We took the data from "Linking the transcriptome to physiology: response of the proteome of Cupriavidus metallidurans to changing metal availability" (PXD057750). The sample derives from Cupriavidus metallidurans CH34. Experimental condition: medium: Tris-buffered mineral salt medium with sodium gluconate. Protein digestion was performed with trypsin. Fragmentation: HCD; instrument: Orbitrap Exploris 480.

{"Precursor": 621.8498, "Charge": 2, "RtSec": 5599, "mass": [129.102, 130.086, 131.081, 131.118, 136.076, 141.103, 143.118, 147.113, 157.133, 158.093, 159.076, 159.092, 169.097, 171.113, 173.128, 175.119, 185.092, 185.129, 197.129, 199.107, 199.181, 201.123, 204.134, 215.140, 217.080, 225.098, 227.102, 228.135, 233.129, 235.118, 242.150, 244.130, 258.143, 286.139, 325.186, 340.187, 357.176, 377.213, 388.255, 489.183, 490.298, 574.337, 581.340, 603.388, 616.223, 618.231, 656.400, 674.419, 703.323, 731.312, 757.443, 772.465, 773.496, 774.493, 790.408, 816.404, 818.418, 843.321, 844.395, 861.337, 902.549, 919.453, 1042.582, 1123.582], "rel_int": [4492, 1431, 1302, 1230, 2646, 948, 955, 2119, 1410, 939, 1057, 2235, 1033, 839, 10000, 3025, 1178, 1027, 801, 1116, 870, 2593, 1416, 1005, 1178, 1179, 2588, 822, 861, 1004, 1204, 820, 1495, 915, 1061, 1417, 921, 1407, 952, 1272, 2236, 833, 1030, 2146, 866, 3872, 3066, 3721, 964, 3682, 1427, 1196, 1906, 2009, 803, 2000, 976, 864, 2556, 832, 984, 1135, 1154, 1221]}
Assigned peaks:
| m/z | ion |
|---|---|
| 129.102 | y1-H2O |
| 130.086 | y1-NH3 |
| 147.113 | y1 |
| 173.128 | a2 |
| 201.123 | b2 |
| 204.134 | y2 |
| 286.139 | internal LDG |
| 340.187 | internal PEL |
| 656.400 | y6 |
| 757.443 | y7 |
| 1042.582 | y10 |
Rank 1: SLDGLTPELIGK (confidence 0.90)
Modified residues: none
Calculated mass: 1241.6867 Da
Explained intensity: 28%
Cleavages seen: 5 of 11
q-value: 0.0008
Protein match: Transcription termination/antitermination protein NusA (nusA, Q1LLR5)
Protein positions: 436-447
Species: Cupriavidus metallidurans
Residues whose order the peaks leave open: S1-L2, D3-L5, P7-I10
Probably mixed in: RGC[Carbamidomethyl]DELLVESEWLQK (3+, m/z 621.31): y3 388.255, y4 574.337, b5 618.231, b6 731.312, y6 790.408, b7 844.395, y7 919.453